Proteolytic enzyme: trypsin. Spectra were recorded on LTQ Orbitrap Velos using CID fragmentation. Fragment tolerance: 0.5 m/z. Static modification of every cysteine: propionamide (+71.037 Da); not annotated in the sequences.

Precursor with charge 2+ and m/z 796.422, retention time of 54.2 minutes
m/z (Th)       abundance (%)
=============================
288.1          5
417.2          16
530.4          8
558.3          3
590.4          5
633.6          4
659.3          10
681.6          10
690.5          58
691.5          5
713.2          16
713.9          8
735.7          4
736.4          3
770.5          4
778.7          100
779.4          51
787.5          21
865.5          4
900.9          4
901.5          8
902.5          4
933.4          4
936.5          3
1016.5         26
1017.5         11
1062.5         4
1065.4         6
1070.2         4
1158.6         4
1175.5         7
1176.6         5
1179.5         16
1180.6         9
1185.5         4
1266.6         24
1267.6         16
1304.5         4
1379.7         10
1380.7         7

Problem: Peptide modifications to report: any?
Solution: The answer is no.

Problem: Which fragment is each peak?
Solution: 288.1 -> y2 +LR, 417.2 -> y3 +E, 530.4 -> y4 +I, 659.3 -> y5 +E, 901.5 -> y7 +NQ, 1016.5 -> y8 +D, 1179.5 -> y9 +Y, 590.4 -> y9^2, 1266.6 -> y10 +S, 1379.7 -> y11 +L, 690.5 -> y11^2, 933.4 -> b8, 1062.5 -> b9 +E, 1175.5 -> b10 +I, 1304.5 -> b11 +E, 770.5 -> y6-17, 558.3 -> b5-18, 1158.6 -> b10-17, 902.5 -> y7+i, 1017.5 -> y8+i, 1176.6 -> b10+i, 1180.6 -> y9+i, 1267.6 -> y10+i, 1380.7 -> y11+i

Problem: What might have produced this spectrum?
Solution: VILSYDNQEIELR
Assignment confidence: near certain
Close rivals: none close

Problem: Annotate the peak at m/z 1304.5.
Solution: What appears at m/z 1304.5 is b11, namely the first 11 residues (VILSYDNQEIE), charge 1+.

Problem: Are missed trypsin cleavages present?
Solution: The peptide contains none.

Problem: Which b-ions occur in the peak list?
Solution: b8, b9, b10 and b11.

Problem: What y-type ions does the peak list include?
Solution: y2, y3, y4, y5, y7, y8, y9, y10 and y11.